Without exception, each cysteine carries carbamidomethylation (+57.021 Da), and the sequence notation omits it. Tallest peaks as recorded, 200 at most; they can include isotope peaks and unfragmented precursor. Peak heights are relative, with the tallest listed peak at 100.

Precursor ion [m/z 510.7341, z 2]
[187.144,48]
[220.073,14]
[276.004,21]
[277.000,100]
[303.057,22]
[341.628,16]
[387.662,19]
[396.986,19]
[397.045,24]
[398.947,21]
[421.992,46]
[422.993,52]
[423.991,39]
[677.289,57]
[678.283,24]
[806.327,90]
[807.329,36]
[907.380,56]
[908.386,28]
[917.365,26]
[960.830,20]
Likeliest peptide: LTENDDASR, probability 90%
Calculated mass: 1019.4520 Da
Peak labels:
mz,ion
187.144,a2+
677.289,y6+
806.327,y7+
807.329,y7+ 13C
907.380,y8+
908.386,y8+ 13C

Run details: The origin of the sample is Nicotiana benthamiana. Sample details: material: leaf; treatment: biotin labelling; time: 2 h; extract: streptavidin enrichment of biotinylated proteins. Peptides were produced with trypsin as the protease. Peptides were fragmented with HCD and the spectra were recorded on Q Exactive.